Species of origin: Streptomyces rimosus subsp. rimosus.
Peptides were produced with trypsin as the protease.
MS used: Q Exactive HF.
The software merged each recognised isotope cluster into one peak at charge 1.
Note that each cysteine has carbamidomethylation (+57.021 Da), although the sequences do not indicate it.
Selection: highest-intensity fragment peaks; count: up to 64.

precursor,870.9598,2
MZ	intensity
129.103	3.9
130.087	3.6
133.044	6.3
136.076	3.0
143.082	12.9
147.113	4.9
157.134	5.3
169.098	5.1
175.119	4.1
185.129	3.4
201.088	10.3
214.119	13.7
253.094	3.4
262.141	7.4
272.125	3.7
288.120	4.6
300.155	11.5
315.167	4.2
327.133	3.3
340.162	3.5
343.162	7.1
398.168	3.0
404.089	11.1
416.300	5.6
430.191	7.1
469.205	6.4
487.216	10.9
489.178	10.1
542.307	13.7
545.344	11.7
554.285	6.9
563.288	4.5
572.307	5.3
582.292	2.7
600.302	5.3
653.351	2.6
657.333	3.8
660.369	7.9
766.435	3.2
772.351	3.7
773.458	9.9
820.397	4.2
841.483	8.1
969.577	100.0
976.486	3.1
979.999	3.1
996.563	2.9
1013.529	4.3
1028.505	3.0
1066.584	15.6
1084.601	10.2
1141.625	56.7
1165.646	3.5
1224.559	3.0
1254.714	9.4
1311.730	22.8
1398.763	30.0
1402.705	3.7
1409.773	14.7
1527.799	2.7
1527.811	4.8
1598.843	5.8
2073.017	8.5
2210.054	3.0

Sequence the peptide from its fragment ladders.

Precursor at m/z 870.9598 and 2+, hence neutral mass 1739.905 Da.

The y-ion series, read from the C-terminus, with a start of 19.018 (water plus a proton):
y1 147.113: +128.095 = K
y3 416.300: +269.187 = tentatively L/I + R, order unknown
y4 545.344: +129.044 = E
y5 660.369: +115.025 = D
y6 773.458: +113.089 = L/I
y8 969.577: +196.119 = tentatively P + V, order unknown
y9 1084.601: +115.024 = D
y10 1141.625: +57.024 = G
y11 1254.714: +113.089 = L/I
y12 1311.730: +57.016 = G
y13 1398.763: +87.033 = S
y14 1527.799: +129.036 = E
y15 1598.843: +71.044 = A
Delta (MH+ - last y): 142.07 = tentatively A + A

The b series is read from the N-terminus and starts from a proton (1.007):
b2 143.082: +142.075 = tentatively A + A
b3 214.119: +71.037 = A
b4 343.162: +129.043 = E
b5 430.191: +87.029 = S
b6 487.216: +57.025 = G
b7 600.302: +113.086 = L/I
b9 772.351: +172.049 = tentatively D + G, order unknown

Result: <gap 142.075>AESGLGD<gap 196.119>LDE<gap 269.187>K, incomplete where a mass is shown. Leu and Ile weigh the same, so both are written L.

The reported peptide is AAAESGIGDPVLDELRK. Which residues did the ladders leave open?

142.075 Da is AA, whose residues add up to 142.074.
196.119 Da is PV, whose residues add up to 196.121.
269.187 Da is LR, whose residues add up to 269.185.
Whole peptide: calculated 1739.905 Da, measured 1739.905.

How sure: 99%
Ions assigned:
129.10 y1-H2O
130.09 y1-NH3
143.08 b2
147.11 y1
201.09 internal-AE
214.12 b3
272.13 internal-AAE
288.12 internal-AES
315.17 a4
343.16 b4
416.30 y3
430.19 b5
469.21 b6-H2O
487.22 b6
545.34 y4
554.29 internal-PVLDE
572.31 a7
582.29 b7-H2O
600.30 b7
660.37 y5
772.35 b9
773.46 y6
969.58 y8
1066.58 y9-H2O
1084.60 y9
1141.63 y10
1254.71 y11
1311.73 y12
1398.76 y13
1527.80 y14
1598.84 y15